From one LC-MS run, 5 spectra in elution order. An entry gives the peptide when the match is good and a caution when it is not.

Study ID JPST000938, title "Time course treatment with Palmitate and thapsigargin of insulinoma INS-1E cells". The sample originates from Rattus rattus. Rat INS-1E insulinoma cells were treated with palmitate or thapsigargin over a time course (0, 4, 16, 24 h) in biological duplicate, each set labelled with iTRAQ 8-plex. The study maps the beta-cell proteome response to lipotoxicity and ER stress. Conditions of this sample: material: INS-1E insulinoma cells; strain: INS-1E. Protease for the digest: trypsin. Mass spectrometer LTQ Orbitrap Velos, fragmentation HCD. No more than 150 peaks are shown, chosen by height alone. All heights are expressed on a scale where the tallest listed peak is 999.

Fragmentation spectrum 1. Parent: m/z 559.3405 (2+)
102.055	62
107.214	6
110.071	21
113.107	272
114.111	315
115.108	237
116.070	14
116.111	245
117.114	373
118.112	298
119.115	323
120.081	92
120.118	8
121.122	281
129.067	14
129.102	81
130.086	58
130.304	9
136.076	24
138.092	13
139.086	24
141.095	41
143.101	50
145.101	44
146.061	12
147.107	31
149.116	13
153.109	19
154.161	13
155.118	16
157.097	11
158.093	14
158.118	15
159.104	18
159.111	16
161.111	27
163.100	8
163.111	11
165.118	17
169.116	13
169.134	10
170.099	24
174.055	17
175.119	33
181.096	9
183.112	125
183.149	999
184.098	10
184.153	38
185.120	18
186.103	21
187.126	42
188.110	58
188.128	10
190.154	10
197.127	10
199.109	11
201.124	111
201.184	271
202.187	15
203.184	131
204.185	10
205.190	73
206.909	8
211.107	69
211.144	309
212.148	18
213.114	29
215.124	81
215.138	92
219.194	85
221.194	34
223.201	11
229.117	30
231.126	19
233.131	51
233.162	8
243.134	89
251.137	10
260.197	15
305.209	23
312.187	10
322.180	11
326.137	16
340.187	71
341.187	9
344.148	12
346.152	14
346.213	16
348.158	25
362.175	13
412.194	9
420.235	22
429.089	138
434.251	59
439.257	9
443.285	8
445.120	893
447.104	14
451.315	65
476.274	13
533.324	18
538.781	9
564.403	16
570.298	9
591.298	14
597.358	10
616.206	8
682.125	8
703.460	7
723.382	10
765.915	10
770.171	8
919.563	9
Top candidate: (ac)-SIPVDLK(itraq8) (60%)
Precursor neutral mass: 1116.666 Da
Explained peaks:
m/z 102.06: a1+
m/z 113.11: reporter
m/z 114.11: reporter
m/z 115.11: reporter
m/z 116.11: reporter
m/z 117.11: reporter
m/z 118.11: reporter
m/z 119.12: reporter
m/z 120.12: reporter
m/z 121.12: reporter
m/z 215.14: a2+
m/z 243.13: b2+
m/z 305.21: cleaved tag
m/z 312.19: a3+
m/z 322.18: b3-H2O+
m/z 340.19: b3+
m/z 341.19: b3+ 13C
m/z 439.26: b4+
m/z 451.32: y1+
m/z 564.40: y2+

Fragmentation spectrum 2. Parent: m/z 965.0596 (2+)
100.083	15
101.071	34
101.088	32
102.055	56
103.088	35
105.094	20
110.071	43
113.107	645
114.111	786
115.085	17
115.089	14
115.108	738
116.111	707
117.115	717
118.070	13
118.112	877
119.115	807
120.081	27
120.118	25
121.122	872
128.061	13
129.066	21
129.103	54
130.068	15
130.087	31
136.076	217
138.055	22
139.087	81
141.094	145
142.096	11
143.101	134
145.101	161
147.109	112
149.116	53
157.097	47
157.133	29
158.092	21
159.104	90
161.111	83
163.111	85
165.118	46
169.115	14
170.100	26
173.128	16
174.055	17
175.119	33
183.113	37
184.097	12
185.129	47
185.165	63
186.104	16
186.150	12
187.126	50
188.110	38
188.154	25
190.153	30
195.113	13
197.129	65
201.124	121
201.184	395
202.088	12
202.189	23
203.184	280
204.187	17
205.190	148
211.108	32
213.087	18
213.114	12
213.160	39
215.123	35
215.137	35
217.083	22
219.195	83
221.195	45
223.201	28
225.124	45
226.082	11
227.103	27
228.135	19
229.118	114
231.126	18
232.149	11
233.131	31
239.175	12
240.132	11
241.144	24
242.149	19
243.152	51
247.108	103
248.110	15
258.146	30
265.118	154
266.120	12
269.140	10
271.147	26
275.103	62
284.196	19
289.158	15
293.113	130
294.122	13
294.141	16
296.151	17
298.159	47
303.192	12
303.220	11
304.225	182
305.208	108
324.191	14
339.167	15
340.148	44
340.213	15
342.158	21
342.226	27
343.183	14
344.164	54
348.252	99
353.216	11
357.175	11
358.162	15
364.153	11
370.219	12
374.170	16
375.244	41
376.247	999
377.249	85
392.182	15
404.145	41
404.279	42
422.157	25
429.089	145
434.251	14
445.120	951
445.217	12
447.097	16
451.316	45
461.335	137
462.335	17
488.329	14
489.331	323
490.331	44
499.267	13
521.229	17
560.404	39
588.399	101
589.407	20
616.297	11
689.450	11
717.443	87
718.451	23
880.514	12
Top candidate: (itraq8)-ALVEYEIDLQK(itraq8) (98%)
Calculated mass: 1928.1080 Da; Backbone bonds with an ion: 5 of 10; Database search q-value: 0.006; Precursor neutral mass: 1928.105 Da
Explained peaks:
m/z 101.07: imm Q
m/z 102.06: imm E
m/z 113.11: reporter
m/z 114.11: reporter
m/z 115.11: reporter
m/z 116.11: reporter
m/z 117.12: reporter
m/z 118.11: reporter
m/z 119.12: reporter
m/z 120.12: reporter
m/z 121.12: reporter
m/z 136.08: imm Y
m/z 305.21: cleaved tag
m/z 340.15: internal EID-H2O
m/z 348.25: a1+
m/z 357.18: internal DLQ
m/z 358.16: internal EID
m/z 374.17: internal VEY-H2O
m/z 376.25: b1+
m/z 377.25: b1+ 13C
m/z 392.18: internal VEY
m/z 404.15: internal EYE-H2O
m/z 422.16: internal EYE
m/z 451.32: y1+
m/z 461.34: a2+
m/z 462.34: a2+ 13C
m/z 489.33: b2+
m/z 490.33: b2+ 13C
m/z 521.23: internal VEYE
m/z 560.40: a3+
m/z 588.40: b3+
m/z 589.41: b3+ 13C
m/z 689.45: a4+
m/z 717.44: b4+
m/z 718.45: b4+ 13C

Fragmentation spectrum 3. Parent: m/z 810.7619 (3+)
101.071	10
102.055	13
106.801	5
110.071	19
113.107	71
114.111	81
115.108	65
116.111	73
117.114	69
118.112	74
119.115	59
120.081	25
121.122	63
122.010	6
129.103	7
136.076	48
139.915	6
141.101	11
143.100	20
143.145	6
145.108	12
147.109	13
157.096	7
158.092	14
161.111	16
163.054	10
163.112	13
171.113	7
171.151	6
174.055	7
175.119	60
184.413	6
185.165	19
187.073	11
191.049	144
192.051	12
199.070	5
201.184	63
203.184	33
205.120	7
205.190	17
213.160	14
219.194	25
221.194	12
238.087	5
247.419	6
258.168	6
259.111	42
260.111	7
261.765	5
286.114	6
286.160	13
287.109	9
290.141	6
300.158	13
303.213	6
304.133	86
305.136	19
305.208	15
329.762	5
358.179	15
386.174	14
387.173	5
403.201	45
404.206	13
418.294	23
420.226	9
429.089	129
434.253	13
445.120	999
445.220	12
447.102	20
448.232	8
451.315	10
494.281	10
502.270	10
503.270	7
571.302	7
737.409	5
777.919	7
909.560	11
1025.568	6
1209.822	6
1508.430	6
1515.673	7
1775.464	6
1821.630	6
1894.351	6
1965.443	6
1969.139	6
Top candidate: unidentified
Precursor neutral mass: 2429.264 Da

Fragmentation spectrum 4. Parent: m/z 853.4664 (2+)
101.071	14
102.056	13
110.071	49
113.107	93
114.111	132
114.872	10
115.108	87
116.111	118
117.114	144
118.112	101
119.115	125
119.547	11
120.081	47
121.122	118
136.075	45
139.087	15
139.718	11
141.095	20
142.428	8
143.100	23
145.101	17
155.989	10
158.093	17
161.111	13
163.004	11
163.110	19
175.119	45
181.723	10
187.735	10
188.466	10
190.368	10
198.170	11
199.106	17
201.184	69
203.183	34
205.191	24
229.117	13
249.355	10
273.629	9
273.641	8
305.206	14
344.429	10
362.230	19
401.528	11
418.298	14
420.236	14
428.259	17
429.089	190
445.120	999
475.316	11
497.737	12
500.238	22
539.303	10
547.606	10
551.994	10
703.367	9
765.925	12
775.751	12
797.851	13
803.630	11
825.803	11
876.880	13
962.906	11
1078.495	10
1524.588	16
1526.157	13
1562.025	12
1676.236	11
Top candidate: no confident match
Precursor neutral mass: 1704.918 Da

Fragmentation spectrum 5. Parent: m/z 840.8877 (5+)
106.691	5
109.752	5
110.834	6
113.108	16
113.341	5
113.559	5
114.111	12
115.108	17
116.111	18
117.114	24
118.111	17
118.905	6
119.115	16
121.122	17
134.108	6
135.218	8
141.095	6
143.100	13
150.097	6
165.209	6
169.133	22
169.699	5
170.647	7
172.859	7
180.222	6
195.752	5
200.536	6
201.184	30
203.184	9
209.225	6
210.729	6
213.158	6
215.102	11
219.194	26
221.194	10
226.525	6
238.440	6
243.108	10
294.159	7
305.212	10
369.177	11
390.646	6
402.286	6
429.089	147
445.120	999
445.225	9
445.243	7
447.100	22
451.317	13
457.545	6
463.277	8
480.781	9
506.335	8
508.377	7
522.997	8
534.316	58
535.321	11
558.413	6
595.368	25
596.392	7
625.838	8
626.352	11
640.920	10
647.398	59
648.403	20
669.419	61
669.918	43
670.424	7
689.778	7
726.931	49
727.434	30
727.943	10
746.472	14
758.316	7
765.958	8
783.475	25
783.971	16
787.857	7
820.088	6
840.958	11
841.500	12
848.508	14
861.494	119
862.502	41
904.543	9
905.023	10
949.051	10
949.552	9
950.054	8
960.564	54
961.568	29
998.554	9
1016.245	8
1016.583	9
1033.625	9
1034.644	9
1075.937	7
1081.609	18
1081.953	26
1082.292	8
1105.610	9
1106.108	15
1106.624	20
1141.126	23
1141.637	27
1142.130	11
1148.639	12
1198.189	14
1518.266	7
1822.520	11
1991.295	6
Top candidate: (itraq8)-M(ox)ALGSLC(cam)SPWAAPRVGPLPLAPAMVRISK(itraq8)PK(itraq8) (45%) / (itraq8)-MALGSLC(cam)SPWAAPRVGPLPLAPAM(ox)VRISK(itraq8)PK(itraq8) (10%) / (itraq8)-LPSLK(itraq8)GTMGLQVGASK(itraq8)PDENPTINLQFK(itraq8) (10%)
Precursor neutral mass: 4199.402 Da
Explained peaks for the first candidate:
m/z 113.11: reporter
m/z 114.11: reporter
m/z 115.11: reporter
m/z 116.11: reporter
m/z 117.11: reporter
m/z 118.11: reporter
m/z 119.12: reporter
m/z 121.12: reporter
m/z 305.21: cleaved tag
m/z 451.32: y1+
m/z 523.00: y8+++
m/z 1198.19: b20++